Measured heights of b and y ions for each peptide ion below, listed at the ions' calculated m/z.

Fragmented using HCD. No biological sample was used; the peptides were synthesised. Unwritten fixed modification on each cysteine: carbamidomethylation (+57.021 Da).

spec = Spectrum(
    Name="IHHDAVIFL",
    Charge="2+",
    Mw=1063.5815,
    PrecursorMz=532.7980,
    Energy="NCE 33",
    peak_list=[(673.342, 999, "b6"), (279.170, 514, "y2"), (786.426, 404, "b7"), (574.273, 313, "b5"), (132.102, 143, "y1"), (388.209, 105, "b3"), (503.236, 91, "b4"), (337.174, 60, "b6^2"), (393.716, 57, "b7^2"), (251.150, 46, "b2"), (933.494, 42, "b8"), (287.640, 35, "b5^2"), (467.251, 13, "b8^2"), (392.254, 5, "y3"), (252.122, 4, "b4^2")]
)

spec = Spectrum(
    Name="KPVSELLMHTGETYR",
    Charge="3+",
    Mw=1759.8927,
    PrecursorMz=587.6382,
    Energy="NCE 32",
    peak_list=[(726.342, 999, "y6"), (816.906, 835, "y14^2"), (863.401, 657, "y7"), (718.846, 627, "y12^2"), (625.294, 573, "y5"), (994.441, 475, "y8"), (768.380, 305, "y13^2"), (432.204, 293, "y7^2"), (1107.525, 258, "y9"), (898.507, 248, "b8"), (767.466, 209, "b7"), (439.230, 137, "y3"), (654.382, 135, "b6"), (175.119, 128, "y1"), (610.808, 124, "y10^2"), (1436.684, 107, "y12"), (518.286, 102, "b9^2"), (226.155, 101, "b2"), (554.266, 93, "y9^2"), (497.724, 89, "y8^2"), (1220.609, 79, "y10"), (325.223, 67, "b3"), (675.330, 65, "y11^2"), (568.273, 60, "y4"), (541.298, 55, "b5"), (568.810, 50, "b10^2"), (1349.652, 31, "y11"), (338.182, 31, "y2"), (412.255, 23, "b4"), (661.842, 20, "b12^2"), (712.366, 15, "b13^2"), (597.321, 15, "b11^2"), (1035.566, 13, "b9")]
)

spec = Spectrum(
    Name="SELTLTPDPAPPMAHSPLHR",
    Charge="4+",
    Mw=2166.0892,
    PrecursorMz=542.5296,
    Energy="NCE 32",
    peak_list=[(571.798, 999, "y10^2"), (655.843, 182, "y12^2"), (523.272, 151, "y9^2"), (217.082, 121, "b2"), (381.534, 87, "y10^3"), (609.347, 75, "y5"), (437.564, 71, "y12^3"), (522.315, 68, "y4"), (607.317, 62, "y11^2"), (645.345, 45, "b6"), (431.214, 45, "b4"), (1045.536, 43, "y9"), (175.119, 42, "y1"), (746.406, 40, "y6"), (508.258, 36, "y14^3"), (330.166, 32, "b3"), (1142.589, 29, "y10"), (761.883, 28, "y14^2"), (817.443, 26, "y7"), (713.356, 23, "y13^2"), (544.298, 22, "b5"), (948.483, 15, "y8"), (373.706, 14, "y6^2"), (474.745, 14, "y8^2"), (409.225, 13, "y7^2"), (541.940, 11, "y15^3"), (261.661, 11, "y4^2"), (857.425, 10, "b8"), (305.177, 9, "y5^2"), (812.407, 9, "y15^2"), (312.178, 5, "y2"), (425.262, 4, "y3"), (349.184, 3, "y9^3"), (1213.626, 2, "y11"), (823.398, 2, "b16^2"), (1025.515, 2, "b10"), (475.907, 1, "y13^3")]
)

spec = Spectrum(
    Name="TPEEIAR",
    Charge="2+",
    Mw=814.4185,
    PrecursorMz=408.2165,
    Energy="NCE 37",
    peak_list=[(617.325, 999, "y5"), (175.119, 557, "y1"), (488.283, 523, "y4"), (199.108, 390, "b2"), (357.693, 339, "y6^2"), (359.240, 219, "y3"), (714.378, 190, "y6"), (246.156, 114, "y2")]
)

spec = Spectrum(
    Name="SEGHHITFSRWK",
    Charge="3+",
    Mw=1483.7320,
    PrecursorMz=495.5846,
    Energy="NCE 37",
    peak_list=[(824.441, 999, "y6"), (723.394, 555, "y5"), (937.525, 492, "y7"), (576.325, 387, "y4"), (548.221, 360, "b5"), (1074.584, 260, "y8"), (217.082, 259, "b2"), (537.796, 251, "y8^2"), (411.162, 161, "b4"), (333.192, 94, "y2"), (634.836, 89, "y10^2"), (606.325, 71, "y9^2"), (147.113, 67, "y1"), (661.305, 60, "b6"), (489.293, 52, "y3"), (362.200, 50, "y5^2"), (412.724, 49, "y6^2"), (274.614, 40, "b5^2"), (699.357, 35, "y11^2"), (469.266, 26, "y7^2"), (381.680, 21, "b7^2"), (331.156, 19, "b6^2"), (762.353, 18, "b7"), (274.103, 15, "b3"), (576.781, 15, "b10^2")]
)

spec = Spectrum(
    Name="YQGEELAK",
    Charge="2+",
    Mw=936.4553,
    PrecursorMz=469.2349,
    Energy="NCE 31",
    peak_list=[(646.341, 999, "y6"), (218.150, 299, "y2"), (292.129, 216, "b2"), (331.234, 185, "y3"), (147.113, 139, "y1"), (460.277, 137, "y4"), (774.399, 135, "y7"), (589.319, 37, "y5"), (387.703, 18, "y7^2"), (349.151, 15, "b3"), (607.236, 5, "b5"), (478.193, 4, "b4"), (323.674, 1, "y6^2"), (720.320, 1, "b6")]
)

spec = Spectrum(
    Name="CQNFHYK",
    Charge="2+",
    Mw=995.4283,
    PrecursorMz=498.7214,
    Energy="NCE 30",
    peak_list=[(310.176, 999, "y2"), (708.346, 921, "y5"), (147.113, 851, "y1"), (447.235, 546, "y3"), (289.096, 420, "b2"), (687.267, 228, "b5"), (403.139, 208, "b3"), (594.303, 172, "y4")]
)

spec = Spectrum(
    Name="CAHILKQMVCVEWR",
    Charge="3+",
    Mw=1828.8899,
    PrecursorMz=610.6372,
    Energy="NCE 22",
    peak_list=[(749.340, 999, "y5"), (541.286, 685, "b9^2"), (589.309, 571, "y4"), (799.918, 521, "y12^2"), (674.847, 496, "y10^2"), (595.302, 435, "b5"), (175.119, 390, "y1"), (361.198, 371, "y2"), (848.408, 370, "y6"), (731.389, 369, "y11^2"), (426.231, 364, "b7^2"), (482.218, 306, "b4"), (369.134, 294, "b3"), (621.301, 261, "b10^2"), (490.241, 241, "y3"), (618.305, 228, "y9^2"), (491.752, 223, "b8^2"), (735.357, 200, "b12^2")]
)

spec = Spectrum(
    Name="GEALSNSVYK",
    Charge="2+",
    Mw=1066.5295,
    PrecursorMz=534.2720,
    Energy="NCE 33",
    peak_list=[(187.071, 999, "b2"), (697.352, 710, "y6"), (258.108, 635, "b3"), (881.473, 371, "y8"), (810.436, 283, "y7"), (310.176, 277, "y2"), (610.320, 102, "y5"), (147.113, 77, "y1"), (496.277, 75, "y4"), (409.245, 55, "y3"), (405.721, 32, "y7^2"), (371.193, 22, "b4"), (458.225, 8, "b5"), (349.179, 3, "y6^2"), (659.299, 1, "b7")]
)

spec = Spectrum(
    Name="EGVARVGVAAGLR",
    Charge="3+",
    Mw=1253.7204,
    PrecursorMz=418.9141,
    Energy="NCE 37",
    peak_list=[(175.119, 999, "y1"), (487.299, 816, "y5"), (416.262, 756, "y4"), (345.224, 589, "y3"), (485.301, 304, "y10^2"), (643.389, 212, "y7"), (563.346, 185, "y12^2"), (534.835, 132, "y11^2"), (742.457, 114, "y8"), (288.203, 103, "y2"), (586.367, 88, "y6"), (449.783, 82, "y9^2"), (187.071, 59, "b2"), (669.368, 43, "b7"), (839.473, 25, "b9"), (513.278, 24, "b5")]
)

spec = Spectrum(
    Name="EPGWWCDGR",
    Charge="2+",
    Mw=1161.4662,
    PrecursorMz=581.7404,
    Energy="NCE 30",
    peak_list=[(693.277, 999, "y5"), (507.198, 537, "y4"), (232.140, 214, "y2"), (936.378, 194, "y7"), (517.219, 115, "y8^2"), (347.167, 97, "y3"), (879.357, 48, "y6"), (440.182, 25, "y6^2"), (175.119, 24, "y1"), (284.124, 11, "b3"), (227.103, 10, "b2"), (470.203, 10, "b4"), (1033.431, 4, "y8"), (656.283, 4, "b5"), (468.693, 4, "y7^2")]
)

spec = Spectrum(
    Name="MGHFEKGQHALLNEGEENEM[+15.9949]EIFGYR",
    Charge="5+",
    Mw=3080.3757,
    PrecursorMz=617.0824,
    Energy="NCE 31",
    peak_list=[(542.272, 999, "y4"), (395.204, 429, "y3"), (618.801, 311, "b11^2"), (732.364, 258, "b13^2"), (675.343, 252, "b12^2"), (655.356, 249, "y5"), (784.399, 212, "y6"), (562.259, 177, "b10^2"), (175.119, 122, "y1"), (326.128, 102, "b3"), (796.886, 92, "b14^2"), (825.396, 87, "b15^2"), (889.918, 84, "b16^2"), (488.579, 76, "b13^3"), (954.439, 54, "b17^2"), (338.182, 52, "y2"), (531.593, 50, "b14^3"), (931.434, 49, "y7"), (473.197, 48, "b4"), (271.640, 48, "y4^2"), (717.657, 45, "b19^3"), (526.740, 40, "b9^2"), (550.600, 34, "b15^3"), (466.221, 33, "y7^2"), (1011.460, 32, "b18^2"), (375.175, 30, "b10^3"), (730.334, 25, "b6"), (593.614, 24, "b16^3"), (412.870, 23, "b11^3"), (450.564, 16, "b12^3"), (244.116, 16, "b6^3")]
)